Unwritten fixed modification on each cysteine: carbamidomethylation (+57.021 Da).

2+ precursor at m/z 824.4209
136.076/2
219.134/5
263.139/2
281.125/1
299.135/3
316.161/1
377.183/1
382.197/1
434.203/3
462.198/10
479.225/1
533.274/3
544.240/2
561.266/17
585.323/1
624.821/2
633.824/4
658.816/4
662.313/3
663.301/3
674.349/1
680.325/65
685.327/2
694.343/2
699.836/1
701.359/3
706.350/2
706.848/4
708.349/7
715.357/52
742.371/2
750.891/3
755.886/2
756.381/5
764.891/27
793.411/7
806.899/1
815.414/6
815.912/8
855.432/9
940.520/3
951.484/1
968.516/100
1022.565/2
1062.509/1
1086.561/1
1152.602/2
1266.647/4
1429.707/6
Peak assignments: y2 +VT = 219.134; y3 +Y = 382.197; y6 +PSN = 680.325; y7 +I = 793.411; b6 = 685.327; b8 +GL = 855.432; b9 +I = 968.516; b11 +PS = 1152.602; b12 +N = 1266.647; b12^2+ = 633.824; b13 +Y = 1429.707; b13^2+ = 715.357; b14^2+ +V = 764.891; y6-H2O = 662.313; y6-NH3 = 663.301; b9-NH3 = 951.484; b12-H2O^2+ = 624.821; b13-H2O^2+ = 706.350; b13-NH3^2+ = 706.848; b14-H2O^2+ = 755.886; b14-NH3^2+ = 756.381; a9 = 940.520; precursor-H2O^2+ = 815.414; precursor-NH3^2+ = 815.912; internal-YV = 263.139; internal-PSN-H2O = 281.125; internal-PSN = 299.135; internal-NYV = 377.183; internal-PSNY = 462.198; internal-PSNYV = 561.266; imm(Y) = 136.076
Sequence: DRLGNEGLIPSNYVT, 99%
Modified residues: none
Precursor mass error: +0.5 ppm
Matched intensity: 90%
Precursor neutral mass: 1646.827 Da
Residues the ladder does not order: D1-E6, G7-L8, P10-S11

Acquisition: Recorded for this sample: run type: standard. Fragmentation by HCD. These are synthetic peptides, not a digest.